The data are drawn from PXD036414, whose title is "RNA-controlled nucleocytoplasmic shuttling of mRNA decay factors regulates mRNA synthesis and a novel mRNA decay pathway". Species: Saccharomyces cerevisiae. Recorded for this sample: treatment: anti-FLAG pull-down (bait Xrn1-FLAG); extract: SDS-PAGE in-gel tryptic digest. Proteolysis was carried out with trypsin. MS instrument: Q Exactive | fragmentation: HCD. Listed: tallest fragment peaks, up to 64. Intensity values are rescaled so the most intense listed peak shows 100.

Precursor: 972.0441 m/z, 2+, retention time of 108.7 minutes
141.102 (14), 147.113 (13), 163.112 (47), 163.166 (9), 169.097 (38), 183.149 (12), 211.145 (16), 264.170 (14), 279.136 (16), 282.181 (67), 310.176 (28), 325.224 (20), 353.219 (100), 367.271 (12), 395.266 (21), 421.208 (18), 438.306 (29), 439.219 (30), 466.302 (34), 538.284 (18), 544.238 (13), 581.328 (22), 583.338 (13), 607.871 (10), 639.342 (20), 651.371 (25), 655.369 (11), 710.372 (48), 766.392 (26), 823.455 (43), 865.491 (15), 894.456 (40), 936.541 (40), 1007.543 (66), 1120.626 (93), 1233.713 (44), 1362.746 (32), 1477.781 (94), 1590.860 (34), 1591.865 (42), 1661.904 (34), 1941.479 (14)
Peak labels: y1 at 147.113, y2 at 310.176, y3 at 439.219, y4 at 538.284, y5 at 651.371, y6 at 766.392, y7 at 894.456, y8 at 1007.543, y9 at 1120.626, y10 at 1233.713, y11 at 1362.746, y12 at 1477.781, y13 at 1590.860, y14 at 1661.904, b2 at 169.097, b3 at 282.181, b4 at 353.219, b5 at 466.302, b6 at 581.328, b7 at 710.372, b8 at 823.455, b9 at 936.541, y3-H2O at 421.208, b3-H2O at 264.170, a2 at 141.102, a4 at 325.224, a5 at 438.306, int(PL-CO) at 183.149, int(PL) at 211.145, int(PLAI) at 395.266, y13 M+1 at 1591.865
Ranking:
1. APLAIDEILLQDLVEYK 99%
Mods: none; Elemental formula: C90H147N19O28; Intensity explained: 87%; Bond coverage: 15 of 16; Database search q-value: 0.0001; Protein match: Protein SDA1 (SDA1, P53313); Protein's organism: Saccharomyces cerevisiae